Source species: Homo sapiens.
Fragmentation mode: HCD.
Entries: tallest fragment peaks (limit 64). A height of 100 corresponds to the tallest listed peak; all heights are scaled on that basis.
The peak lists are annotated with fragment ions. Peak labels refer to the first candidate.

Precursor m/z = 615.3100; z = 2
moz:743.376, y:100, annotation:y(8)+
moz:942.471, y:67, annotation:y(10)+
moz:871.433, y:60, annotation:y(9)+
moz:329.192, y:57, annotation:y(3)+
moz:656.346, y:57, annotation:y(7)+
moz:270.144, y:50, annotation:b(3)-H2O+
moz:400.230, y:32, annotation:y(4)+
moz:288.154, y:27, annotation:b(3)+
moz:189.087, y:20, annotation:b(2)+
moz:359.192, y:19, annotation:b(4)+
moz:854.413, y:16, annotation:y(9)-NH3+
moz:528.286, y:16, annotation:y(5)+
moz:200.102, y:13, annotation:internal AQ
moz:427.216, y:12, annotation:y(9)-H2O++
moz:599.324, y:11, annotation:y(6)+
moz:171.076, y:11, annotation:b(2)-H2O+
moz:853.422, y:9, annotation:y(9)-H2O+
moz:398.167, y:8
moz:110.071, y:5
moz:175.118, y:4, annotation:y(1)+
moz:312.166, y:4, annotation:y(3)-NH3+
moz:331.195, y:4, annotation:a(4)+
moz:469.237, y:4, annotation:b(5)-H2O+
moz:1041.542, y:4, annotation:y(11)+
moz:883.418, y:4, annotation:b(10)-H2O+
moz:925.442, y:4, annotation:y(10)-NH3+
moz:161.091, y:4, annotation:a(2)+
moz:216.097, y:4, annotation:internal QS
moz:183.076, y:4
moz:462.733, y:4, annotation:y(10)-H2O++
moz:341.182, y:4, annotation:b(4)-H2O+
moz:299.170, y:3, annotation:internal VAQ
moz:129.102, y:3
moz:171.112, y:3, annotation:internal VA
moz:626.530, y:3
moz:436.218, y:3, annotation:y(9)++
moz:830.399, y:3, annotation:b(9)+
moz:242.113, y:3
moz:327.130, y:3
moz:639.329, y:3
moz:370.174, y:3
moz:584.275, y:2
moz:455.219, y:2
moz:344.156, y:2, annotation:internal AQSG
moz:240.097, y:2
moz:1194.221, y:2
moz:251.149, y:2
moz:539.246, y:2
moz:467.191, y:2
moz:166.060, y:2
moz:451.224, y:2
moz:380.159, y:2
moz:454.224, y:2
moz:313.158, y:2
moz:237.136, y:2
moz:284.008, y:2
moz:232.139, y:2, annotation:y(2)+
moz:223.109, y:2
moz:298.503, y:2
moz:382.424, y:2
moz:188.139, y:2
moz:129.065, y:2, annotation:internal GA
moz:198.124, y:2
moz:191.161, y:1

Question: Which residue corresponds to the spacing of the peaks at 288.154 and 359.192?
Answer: Spacing 71.038 -> alanine (A), residue mass 71.037.

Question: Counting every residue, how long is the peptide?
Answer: Number of residues: 13.

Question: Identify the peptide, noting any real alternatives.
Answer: TSVAQSGAQAPGR
Confidence: probable, 90%